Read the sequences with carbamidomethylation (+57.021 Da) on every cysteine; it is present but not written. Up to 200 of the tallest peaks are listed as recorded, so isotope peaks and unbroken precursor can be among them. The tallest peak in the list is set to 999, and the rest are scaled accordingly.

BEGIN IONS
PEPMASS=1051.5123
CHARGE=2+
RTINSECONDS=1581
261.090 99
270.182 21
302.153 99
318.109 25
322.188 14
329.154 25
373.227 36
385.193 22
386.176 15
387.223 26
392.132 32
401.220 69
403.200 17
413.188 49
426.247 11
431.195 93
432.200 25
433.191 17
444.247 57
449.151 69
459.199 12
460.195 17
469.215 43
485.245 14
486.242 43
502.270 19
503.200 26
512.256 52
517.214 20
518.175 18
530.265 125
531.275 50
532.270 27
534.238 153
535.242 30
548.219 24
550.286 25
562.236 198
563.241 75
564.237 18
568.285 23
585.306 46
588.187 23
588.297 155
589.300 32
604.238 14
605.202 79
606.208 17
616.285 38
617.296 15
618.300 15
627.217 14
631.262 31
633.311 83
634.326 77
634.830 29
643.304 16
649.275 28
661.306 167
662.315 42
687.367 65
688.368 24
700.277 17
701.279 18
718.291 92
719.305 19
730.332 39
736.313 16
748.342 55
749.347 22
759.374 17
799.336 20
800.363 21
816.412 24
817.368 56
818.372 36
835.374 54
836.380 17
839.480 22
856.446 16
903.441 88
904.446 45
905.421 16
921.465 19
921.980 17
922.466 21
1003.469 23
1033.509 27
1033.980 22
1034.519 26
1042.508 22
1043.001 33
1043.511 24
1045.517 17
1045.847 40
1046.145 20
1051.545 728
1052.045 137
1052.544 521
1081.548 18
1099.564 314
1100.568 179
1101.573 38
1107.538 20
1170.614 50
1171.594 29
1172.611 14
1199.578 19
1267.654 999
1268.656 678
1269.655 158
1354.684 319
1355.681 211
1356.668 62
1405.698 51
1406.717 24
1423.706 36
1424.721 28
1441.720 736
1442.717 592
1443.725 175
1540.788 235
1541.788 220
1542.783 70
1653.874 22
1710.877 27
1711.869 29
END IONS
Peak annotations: b2 (261.090) | internal-GLV (270.182) | internal-MGL (302.153) | y3 (387.223) | b3 (392.132) | internal-MGLV (401.220) | internal-EMGL (431.195) | internal-EMGL 13C (432.200) | y4 (444.247) | b4 (449.151) | a5 (534.238) | a5 13C (535.242) | y11 2+ (550.286) | b5 (562.236) | b5 13C (563.241) | y6 (588.297) | y6 13C (589.300) | a6 (633.311) | y13 2+ (634.326) | y13 2+ 13C (634.830) | b6-H2O (643.304) | b6 (661.306) | b6 13C (662.315) | y7 (687.367) | y7 13C (688.368) | b7-H2O (730.332) | b7 (748.342) | b7 13C (749.347) | y8 (816.412) | b8-H2O (817.368) | b8-H2O 13C (818.372) | b8 (835.374) | b8 13C (836.380) | y9 (903.441) | y9 13C (904.446) | y19 2+ (921.465) | b10 (1003.469) | parent-H2O 2+ (1042.508) | parent-NH3 2+ (1043.001) | parent-NH3 2+ 13C (1043.511) | y11-H2O (1081.548) | y11 (1099.564) | y11 13C (1100.568) | y11 13C2 (1101.573) | y12 (1170.614) | a12 (1171.594) | b12 (1199.578) | y13 (1267.654) | y13 13C (1268.656) | y13 13C2 (1269.655) | y14 (1354.684) | y14 13C (1355.681) | y15-H2O (1423.706) | y15-H2O 13C (1424.721) | y15 (1441.720) | y15 13C (1442.717) | y15 13C2 (1443.725) | y16 (1540.788) | y16 13C (1541.788) | y16 13C2 (1542.783) | y17 (1653.874) | y18 (1710.877) | y18 13C (1711.869)
Proposed peptide: MEMGLVSSPAPVSEVGSGPE(+14.02)K (0.70); alternatively MEMGLVSSPAPVSEVGSGPEK(+14.02) (0.20)
Organism: Myxococcus xanthus
Precursor neutral mass: 2101.010 Da

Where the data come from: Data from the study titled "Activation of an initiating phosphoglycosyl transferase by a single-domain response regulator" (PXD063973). The sample was sourced from Myxococcus xanthus DK 1622. Conditions of this sample: strain: DK1622 background; material: cells. Enzymatic digestion was performed using trypsin. Mass spectrometer: Orbitrap Exploris 480. Fragmentation method: HCD.